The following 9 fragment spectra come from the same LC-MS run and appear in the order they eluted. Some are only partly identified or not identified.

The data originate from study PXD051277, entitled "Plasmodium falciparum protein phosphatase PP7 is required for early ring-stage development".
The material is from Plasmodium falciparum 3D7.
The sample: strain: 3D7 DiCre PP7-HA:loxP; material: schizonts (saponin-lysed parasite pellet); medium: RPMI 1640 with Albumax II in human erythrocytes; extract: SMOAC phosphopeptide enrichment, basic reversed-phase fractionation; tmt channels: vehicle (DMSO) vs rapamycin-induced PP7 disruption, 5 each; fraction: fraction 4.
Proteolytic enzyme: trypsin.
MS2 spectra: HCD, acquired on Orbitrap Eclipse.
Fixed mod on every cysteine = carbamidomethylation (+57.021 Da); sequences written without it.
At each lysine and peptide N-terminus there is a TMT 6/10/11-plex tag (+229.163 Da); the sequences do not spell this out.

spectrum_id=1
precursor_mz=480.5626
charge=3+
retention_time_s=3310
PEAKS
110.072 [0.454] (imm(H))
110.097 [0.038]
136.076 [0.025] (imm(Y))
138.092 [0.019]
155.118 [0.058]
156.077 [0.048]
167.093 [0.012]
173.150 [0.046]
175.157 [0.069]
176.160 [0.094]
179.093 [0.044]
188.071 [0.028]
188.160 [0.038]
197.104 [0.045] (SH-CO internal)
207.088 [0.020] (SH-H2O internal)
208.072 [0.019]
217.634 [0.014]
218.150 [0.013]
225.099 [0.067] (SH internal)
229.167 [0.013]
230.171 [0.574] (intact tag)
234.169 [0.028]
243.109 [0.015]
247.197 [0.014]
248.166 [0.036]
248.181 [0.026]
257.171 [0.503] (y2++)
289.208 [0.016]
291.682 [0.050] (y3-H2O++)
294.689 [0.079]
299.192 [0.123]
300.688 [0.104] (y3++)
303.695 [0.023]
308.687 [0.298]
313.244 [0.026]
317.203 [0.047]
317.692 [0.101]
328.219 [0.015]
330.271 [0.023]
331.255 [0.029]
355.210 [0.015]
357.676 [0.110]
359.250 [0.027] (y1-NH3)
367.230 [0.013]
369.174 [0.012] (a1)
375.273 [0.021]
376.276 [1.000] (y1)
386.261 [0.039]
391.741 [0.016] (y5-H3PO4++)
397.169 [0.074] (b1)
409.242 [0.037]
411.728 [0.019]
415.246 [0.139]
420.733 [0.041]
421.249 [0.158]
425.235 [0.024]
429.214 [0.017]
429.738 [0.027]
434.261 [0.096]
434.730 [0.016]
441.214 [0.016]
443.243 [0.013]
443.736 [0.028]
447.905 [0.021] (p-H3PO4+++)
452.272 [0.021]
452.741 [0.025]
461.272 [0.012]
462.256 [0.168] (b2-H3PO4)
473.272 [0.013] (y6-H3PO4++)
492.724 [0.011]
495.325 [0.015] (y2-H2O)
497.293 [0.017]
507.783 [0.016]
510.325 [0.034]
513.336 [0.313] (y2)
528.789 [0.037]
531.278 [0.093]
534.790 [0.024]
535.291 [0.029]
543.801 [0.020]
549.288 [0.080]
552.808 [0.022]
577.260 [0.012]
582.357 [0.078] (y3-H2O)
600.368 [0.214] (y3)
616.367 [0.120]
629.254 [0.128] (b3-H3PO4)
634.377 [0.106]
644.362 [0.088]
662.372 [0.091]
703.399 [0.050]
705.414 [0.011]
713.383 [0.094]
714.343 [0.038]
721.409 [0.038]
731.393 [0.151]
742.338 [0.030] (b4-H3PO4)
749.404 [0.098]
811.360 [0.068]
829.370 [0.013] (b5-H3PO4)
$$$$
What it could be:
1. S[+79.9663]YS[+79.9663]LSHK (0.70)
2. S[+79.9663]YSLS[+79.9663]HK (0.25)
Precursor neutral mass: 1438.666 Da

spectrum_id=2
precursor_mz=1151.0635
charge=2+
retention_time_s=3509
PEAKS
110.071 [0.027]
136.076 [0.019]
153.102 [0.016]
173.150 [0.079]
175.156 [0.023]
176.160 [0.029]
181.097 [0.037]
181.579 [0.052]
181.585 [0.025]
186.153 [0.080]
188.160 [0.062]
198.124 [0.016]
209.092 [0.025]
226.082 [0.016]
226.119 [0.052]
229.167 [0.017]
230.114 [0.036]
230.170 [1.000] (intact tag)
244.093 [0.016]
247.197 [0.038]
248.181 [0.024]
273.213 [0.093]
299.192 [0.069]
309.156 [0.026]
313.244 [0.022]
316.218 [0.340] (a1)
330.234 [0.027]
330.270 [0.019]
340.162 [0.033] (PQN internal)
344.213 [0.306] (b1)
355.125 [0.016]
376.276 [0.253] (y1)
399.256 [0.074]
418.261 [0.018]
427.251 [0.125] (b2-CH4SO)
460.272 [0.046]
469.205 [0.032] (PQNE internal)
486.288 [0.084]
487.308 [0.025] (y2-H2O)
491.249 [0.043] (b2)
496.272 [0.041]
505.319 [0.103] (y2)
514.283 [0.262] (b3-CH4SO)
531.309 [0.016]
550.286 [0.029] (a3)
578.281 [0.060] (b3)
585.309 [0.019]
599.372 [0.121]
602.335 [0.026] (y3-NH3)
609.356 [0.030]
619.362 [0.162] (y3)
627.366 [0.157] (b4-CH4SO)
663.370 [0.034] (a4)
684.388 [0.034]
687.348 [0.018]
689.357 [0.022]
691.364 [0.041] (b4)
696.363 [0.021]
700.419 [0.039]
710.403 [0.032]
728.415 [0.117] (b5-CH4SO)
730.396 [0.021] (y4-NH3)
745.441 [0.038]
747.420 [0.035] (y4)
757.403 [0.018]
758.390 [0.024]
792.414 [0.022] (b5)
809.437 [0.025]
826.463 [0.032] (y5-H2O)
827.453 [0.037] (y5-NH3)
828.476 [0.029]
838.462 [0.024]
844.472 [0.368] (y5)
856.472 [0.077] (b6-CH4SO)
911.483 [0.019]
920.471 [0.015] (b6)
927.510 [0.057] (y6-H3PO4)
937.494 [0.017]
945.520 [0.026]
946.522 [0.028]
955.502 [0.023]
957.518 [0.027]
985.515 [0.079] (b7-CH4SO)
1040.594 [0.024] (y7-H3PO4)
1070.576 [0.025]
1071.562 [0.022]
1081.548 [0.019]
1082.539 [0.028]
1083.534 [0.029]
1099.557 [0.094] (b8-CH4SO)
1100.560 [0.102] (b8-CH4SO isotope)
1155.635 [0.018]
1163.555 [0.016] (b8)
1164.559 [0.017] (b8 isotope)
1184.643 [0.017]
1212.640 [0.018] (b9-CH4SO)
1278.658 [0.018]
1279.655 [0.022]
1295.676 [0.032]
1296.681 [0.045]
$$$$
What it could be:
1. NM[+15.9949]SLTQENIT[+79.9663]PQNEK (0.99)
Modified residues: oxidation on M2 and phosphorylation on T10; Chemical formula: C87[13C]8H160N23[15N]2O36PS; Error: -0.0 ppm; Share of listed intensity explained: 66%; Cleavages seen: 12 of 14; Precursor neutral mass: 2300.112 Da

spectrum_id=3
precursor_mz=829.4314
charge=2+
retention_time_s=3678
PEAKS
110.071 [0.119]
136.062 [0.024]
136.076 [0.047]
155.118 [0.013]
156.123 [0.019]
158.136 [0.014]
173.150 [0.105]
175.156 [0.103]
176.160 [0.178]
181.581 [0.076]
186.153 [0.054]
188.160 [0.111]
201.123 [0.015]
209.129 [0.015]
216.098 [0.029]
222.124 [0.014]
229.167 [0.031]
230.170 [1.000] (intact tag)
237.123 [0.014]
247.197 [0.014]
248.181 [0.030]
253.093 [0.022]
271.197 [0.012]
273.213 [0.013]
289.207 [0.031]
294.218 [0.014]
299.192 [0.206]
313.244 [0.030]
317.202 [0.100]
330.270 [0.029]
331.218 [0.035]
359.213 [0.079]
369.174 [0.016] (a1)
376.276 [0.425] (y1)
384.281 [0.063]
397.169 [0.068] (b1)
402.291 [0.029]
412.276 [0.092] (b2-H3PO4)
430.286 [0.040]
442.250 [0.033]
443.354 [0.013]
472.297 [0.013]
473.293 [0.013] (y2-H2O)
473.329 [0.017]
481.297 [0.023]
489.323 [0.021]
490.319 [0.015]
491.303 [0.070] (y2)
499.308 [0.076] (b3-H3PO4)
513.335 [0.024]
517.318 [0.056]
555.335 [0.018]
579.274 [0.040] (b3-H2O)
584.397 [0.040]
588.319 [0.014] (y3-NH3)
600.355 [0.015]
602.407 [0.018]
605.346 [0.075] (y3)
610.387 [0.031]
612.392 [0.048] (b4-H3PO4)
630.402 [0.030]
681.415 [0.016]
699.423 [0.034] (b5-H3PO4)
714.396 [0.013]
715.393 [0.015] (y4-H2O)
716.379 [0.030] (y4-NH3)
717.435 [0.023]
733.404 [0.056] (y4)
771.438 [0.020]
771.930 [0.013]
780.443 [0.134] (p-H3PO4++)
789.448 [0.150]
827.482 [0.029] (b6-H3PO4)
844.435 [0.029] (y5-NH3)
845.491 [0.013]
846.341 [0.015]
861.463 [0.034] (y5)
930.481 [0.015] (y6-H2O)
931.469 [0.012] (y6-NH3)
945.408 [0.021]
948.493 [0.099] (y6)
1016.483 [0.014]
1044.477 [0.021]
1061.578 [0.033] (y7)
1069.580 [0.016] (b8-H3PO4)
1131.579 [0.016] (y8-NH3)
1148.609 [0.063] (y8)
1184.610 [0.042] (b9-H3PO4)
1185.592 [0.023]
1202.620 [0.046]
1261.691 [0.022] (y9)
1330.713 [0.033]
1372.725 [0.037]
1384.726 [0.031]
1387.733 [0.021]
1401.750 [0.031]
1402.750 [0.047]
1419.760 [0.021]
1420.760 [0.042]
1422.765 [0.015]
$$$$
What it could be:
1. S[+79.9663]ISLSQQNDK (0.98)
Modified residues: phosphorylation on S1; Chemical formula: C61[13C]8H119N16[15N]2O26P; Error: -0.4 ppm; Share of listed intensity explained: 49%; Cleavages seen: 9 of 9; Precursor neutral mass: 1656.848 Da

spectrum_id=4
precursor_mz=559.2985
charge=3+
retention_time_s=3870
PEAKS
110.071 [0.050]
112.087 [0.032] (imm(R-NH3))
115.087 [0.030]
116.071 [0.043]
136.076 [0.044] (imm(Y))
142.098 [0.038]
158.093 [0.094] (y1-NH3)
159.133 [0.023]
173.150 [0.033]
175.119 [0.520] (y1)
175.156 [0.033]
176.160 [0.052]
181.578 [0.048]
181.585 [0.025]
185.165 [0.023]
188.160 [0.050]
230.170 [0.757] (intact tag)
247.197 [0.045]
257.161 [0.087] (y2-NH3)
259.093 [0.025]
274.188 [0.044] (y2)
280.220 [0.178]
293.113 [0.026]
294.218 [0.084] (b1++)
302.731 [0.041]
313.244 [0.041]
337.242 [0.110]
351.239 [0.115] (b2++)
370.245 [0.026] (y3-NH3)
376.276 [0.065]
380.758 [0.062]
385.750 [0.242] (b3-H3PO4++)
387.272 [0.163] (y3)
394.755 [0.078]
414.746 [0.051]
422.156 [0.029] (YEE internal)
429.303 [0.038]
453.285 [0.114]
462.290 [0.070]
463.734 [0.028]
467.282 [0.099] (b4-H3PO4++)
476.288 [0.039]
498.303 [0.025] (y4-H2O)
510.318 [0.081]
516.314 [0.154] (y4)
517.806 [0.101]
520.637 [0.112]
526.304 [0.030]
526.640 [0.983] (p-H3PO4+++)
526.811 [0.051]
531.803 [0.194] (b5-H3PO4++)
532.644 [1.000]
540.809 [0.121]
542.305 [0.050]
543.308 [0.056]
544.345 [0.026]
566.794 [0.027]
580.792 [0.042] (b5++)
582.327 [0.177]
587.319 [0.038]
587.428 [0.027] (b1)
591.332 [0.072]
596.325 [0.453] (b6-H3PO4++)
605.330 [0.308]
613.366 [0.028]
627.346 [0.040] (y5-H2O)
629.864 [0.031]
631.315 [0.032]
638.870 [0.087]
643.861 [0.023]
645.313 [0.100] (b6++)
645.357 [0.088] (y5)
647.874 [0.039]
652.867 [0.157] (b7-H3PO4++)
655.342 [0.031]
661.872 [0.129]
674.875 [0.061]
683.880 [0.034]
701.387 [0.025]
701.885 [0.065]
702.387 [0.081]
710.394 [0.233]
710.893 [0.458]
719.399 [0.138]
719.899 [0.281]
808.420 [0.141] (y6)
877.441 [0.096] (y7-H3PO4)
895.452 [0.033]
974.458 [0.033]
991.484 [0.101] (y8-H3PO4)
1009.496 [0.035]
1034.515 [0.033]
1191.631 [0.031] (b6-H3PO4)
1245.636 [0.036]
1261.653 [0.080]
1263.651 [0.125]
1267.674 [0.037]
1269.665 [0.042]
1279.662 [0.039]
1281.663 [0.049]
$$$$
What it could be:
1. KNS[+79.9663]YEELVR (0.99)
Modified residues: phosphorylation on S3; Chemical formula: C65[13C]8H121N16[15N]2O24P; Error: -0.7 ppm; Share of listed intensity explained: 45%; Cleavages seen: 8 of 8; Precursor neutral mass: 1674.874 Da

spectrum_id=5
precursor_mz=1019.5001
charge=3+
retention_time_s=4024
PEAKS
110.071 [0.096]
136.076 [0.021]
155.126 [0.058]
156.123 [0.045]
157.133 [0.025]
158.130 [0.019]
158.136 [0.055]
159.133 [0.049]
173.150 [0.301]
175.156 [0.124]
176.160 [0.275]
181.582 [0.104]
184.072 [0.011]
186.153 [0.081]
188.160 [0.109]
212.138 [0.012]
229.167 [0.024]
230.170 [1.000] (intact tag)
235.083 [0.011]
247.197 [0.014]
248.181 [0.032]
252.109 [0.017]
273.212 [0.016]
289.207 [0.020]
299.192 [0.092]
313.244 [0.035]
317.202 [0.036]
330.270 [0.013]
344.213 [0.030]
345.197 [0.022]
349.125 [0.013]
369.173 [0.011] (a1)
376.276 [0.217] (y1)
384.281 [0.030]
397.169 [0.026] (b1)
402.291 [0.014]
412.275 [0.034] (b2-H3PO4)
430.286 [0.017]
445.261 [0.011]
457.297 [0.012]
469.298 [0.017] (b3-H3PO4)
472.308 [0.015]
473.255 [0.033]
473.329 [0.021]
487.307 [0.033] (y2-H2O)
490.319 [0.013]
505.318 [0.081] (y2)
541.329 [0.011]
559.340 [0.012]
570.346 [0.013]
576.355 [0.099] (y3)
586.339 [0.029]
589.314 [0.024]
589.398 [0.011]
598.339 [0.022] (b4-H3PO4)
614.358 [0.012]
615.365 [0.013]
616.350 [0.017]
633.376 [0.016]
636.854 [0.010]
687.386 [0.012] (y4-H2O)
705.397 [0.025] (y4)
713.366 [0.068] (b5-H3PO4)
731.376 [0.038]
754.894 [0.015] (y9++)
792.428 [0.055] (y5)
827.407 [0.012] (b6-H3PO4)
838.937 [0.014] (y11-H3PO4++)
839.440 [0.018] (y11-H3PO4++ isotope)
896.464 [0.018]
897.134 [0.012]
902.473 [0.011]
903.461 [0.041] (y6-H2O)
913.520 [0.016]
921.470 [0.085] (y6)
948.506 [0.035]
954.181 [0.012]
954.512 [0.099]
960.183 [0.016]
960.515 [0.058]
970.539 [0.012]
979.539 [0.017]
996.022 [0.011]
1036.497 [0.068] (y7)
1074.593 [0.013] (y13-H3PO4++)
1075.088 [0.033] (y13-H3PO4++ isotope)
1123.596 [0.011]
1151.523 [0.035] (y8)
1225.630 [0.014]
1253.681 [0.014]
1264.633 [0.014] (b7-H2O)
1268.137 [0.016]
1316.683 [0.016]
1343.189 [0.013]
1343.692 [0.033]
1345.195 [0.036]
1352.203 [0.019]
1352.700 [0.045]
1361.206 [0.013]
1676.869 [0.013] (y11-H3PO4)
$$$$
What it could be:
1. S[+79.9663]LGEDNKS[+79.9663]VKDDESEAEK (0.99)
Modified residues: phosphorylation on S1 and phosphorylation on S8; Chemical formula: C111[13C]16H212N26[15N]4O51P2; Error: -0.9 ppm; Share of listed intensity explained: 44%; Cleavages seen: 10 of 17; Precursor neutral mass: 3055.478 Da

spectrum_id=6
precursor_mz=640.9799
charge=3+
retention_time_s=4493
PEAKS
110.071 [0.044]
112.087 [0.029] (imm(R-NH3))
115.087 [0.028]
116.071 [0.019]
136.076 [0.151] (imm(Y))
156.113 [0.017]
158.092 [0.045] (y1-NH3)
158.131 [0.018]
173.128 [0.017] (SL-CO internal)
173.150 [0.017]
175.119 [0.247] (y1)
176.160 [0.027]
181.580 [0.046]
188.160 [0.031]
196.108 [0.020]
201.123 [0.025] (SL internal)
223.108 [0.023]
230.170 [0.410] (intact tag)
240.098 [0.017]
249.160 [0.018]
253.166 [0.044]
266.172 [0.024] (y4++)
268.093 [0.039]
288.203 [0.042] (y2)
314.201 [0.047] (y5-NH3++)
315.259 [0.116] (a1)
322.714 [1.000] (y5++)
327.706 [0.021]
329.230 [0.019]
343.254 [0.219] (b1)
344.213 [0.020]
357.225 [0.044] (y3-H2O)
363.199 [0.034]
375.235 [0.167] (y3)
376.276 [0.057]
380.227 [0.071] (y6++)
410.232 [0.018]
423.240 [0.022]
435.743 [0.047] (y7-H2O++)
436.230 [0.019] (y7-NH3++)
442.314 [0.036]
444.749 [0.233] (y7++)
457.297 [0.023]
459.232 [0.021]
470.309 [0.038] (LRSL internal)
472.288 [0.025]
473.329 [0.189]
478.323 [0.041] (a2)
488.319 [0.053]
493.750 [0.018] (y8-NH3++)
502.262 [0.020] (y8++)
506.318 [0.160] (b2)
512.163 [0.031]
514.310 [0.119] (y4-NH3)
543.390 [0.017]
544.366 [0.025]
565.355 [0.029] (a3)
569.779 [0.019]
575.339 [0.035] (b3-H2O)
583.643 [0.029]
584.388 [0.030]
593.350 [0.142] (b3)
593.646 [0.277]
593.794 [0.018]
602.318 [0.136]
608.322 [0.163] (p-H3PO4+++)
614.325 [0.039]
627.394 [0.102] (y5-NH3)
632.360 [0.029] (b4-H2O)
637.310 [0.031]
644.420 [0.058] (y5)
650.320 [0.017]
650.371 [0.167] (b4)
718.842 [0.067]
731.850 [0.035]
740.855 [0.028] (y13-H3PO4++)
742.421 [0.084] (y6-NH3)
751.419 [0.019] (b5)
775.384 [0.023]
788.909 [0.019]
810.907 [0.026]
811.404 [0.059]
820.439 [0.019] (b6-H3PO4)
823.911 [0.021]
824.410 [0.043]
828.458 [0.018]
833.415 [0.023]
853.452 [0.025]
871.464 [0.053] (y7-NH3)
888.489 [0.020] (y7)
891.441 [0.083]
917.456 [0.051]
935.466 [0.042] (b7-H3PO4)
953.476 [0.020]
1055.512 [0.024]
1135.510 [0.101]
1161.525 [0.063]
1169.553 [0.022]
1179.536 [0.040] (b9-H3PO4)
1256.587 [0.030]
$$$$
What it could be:
1. LYSGTS[+79.9663]DEDLRSLR (0.95)
Modified residues: phosphorylation on S6; Chemical formula: C75[13C]4H131N21[15N]O31P; Error: -0.7 ppm; Share of listed intensity explained: 65%; Cleavages seen: 13 of 13; Precursor neutral mass: 1919.918 Da

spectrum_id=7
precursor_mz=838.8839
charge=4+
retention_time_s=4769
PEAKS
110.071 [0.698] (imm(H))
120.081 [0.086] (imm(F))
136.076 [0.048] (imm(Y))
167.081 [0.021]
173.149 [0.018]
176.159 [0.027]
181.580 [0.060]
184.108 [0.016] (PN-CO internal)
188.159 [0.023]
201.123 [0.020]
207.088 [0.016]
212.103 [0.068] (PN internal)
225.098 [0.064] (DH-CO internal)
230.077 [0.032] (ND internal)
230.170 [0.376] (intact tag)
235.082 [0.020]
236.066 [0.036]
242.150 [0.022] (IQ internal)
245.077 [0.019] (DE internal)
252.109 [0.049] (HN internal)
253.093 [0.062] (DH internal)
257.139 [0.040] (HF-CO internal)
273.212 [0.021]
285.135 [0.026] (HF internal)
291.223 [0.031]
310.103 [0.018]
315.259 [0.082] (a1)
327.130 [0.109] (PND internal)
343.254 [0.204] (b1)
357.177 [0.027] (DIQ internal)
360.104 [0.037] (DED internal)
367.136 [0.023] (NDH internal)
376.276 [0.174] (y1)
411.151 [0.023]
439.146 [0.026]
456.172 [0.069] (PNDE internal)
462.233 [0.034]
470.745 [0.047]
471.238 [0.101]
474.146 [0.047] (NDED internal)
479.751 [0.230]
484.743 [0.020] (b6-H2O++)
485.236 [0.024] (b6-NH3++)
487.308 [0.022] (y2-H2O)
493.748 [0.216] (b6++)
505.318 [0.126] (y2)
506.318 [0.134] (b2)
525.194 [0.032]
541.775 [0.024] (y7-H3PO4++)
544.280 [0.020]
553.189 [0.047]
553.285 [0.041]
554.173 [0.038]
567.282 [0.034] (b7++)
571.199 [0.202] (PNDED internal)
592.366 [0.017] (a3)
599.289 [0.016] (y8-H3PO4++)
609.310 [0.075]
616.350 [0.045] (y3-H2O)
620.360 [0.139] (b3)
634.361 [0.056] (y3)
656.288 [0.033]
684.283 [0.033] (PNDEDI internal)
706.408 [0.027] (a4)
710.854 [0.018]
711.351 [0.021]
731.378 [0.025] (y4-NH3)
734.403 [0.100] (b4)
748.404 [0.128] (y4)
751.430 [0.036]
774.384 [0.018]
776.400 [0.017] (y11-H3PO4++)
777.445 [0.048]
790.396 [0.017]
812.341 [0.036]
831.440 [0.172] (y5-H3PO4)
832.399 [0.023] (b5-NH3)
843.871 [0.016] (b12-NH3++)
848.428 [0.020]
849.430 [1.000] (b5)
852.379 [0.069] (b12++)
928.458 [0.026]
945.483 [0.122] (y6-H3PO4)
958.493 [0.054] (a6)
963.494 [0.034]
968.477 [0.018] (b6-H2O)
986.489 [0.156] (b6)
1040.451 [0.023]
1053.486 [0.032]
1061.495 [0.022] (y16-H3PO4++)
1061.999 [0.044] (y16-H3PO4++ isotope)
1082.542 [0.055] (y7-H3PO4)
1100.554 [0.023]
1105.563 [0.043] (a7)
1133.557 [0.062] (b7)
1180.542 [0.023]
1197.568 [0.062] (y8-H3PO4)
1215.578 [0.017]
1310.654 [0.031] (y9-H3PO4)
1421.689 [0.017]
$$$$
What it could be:
1. IYNNDHFPNDEDIQIDHNT[+79.9663]NEEK (0.99)
Modified residues: phosphorylation on T19; Chemical formula: C135[13C]8H213N36[15N]2O53P; Error: -0.7 ppm; Share of listed intensity explained: 80%; Cleavages seen: 12 of 22; Precursor neutral mass: 3351.506 Da

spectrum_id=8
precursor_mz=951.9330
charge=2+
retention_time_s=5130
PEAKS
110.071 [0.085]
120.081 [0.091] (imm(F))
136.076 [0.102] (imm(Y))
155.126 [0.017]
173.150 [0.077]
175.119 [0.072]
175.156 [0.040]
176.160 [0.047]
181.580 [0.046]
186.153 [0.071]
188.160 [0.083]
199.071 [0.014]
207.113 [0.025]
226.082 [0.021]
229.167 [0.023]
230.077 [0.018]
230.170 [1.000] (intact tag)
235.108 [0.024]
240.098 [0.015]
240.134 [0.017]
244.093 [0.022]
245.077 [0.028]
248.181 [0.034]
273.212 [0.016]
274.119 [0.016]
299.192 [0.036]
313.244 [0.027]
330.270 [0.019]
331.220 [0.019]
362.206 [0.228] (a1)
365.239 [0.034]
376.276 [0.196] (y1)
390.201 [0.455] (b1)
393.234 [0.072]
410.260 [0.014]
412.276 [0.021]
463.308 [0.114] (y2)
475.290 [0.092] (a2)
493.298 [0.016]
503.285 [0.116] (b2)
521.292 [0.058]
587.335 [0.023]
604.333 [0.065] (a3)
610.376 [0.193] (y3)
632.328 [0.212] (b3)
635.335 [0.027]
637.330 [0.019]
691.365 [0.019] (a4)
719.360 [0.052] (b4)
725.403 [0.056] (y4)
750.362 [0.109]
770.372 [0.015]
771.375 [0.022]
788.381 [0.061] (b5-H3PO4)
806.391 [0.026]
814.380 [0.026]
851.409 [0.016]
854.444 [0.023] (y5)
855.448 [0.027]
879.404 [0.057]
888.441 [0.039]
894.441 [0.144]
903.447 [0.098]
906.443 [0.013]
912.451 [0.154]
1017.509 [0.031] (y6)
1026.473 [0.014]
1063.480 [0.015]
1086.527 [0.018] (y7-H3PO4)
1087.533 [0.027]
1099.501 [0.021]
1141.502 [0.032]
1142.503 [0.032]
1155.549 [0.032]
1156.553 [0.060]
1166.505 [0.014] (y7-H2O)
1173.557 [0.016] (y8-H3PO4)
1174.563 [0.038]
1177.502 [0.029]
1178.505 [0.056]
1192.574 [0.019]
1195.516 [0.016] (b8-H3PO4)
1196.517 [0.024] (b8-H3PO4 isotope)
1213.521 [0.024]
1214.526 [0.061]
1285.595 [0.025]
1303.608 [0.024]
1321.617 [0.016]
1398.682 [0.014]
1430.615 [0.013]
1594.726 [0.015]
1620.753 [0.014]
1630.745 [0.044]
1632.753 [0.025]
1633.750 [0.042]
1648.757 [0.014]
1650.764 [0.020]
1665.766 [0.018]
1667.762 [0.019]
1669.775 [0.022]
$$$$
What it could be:
1. CIESS[+79.9663]YEDFSK (0.98)
Modified residues: phosphorylation on S5; Chemical formula: C74[13C]8H126N15[15N]2O30PS; Error: -0.5 ppm; Share of listed intensity explained: 54%; Cleavages seen: 10 of 10; Precursor neutral mass: 1901.851 Da

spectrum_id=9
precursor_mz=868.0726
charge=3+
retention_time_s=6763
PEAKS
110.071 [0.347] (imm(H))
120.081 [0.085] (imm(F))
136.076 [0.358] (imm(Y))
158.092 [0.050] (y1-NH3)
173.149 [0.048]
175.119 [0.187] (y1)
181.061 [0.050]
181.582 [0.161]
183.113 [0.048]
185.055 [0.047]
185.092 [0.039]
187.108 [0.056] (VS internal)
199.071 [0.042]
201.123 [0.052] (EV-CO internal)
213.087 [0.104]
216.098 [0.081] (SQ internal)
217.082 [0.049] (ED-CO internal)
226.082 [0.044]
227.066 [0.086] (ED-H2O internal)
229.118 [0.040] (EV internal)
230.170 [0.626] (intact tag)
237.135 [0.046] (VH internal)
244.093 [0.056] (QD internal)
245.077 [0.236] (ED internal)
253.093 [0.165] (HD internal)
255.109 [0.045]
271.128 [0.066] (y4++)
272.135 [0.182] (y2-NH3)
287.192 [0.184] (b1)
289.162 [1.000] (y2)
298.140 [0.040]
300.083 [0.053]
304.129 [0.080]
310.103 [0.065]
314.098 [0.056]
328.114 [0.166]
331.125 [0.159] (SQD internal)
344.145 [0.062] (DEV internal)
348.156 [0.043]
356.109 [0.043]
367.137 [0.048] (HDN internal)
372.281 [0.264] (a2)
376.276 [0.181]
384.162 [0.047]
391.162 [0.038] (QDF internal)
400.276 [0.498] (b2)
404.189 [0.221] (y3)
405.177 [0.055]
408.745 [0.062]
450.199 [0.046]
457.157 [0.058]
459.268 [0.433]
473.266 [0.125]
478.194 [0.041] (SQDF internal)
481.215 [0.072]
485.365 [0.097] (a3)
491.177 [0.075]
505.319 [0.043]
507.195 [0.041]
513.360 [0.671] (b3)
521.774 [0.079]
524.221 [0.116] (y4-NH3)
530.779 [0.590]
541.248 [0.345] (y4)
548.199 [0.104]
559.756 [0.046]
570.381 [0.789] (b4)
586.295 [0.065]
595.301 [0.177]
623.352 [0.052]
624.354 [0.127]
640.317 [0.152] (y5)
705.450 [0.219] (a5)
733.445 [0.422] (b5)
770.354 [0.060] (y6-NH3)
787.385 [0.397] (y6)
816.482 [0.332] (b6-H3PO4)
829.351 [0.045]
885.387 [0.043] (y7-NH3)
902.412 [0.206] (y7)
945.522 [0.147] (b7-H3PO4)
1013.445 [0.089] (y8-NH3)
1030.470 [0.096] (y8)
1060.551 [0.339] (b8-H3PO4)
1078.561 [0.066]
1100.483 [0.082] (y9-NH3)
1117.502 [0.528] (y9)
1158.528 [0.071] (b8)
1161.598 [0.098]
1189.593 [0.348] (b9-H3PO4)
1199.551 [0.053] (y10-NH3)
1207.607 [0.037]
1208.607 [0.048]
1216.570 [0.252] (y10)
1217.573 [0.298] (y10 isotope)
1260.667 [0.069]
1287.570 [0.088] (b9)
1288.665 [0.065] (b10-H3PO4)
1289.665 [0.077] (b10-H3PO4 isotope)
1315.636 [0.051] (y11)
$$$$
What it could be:
1. GILGYT[+79.9663]EDEVVSQDFVHDNR (0.99)
Modified residues: phosphorylation on T6; Chemical formula: C107[13C]4H170N28[15N]O41P; Error: +0.3 ppm; Share of listed intensity explained: 74%; Cleavages seen: 17 of 19; Precursor neutral mass: 2601.196 Da